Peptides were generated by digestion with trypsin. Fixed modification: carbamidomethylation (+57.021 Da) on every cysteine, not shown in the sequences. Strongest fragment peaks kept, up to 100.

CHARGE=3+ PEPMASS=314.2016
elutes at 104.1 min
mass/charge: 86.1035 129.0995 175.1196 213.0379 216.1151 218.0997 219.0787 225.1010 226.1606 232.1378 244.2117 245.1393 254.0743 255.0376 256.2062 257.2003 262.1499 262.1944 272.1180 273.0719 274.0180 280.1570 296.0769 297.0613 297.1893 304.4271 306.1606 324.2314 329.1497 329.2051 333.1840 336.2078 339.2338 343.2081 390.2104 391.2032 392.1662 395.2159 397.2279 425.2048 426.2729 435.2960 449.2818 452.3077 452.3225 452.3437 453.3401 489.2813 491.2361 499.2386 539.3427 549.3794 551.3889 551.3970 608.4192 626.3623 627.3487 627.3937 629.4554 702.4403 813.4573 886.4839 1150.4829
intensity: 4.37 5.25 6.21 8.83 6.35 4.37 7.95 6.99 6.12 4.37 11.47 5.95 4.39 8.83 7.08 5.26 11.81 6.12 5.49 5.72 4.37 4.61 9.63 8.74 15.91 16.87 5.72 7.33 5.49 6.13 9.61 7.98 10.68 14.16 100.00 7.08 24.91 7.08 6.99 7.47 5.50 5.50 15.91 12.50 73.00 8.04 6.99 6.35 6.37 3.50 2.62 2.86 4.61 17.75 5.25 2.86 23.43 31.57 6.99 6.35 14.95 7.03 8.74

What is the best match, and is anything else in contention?
KPLLVGASR
Confidence: 99%

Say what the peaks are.
175.1196  y1
262.1499  y2
333.1840  y3
390.2104  y4
489.2813  y5
245.1393  y5^2
339.2338  b3
452.3225  b4
551.3889  b5
608.4192  b6
435.2960  b4-17

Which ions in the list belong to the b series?
b3, b4, b5 and b6.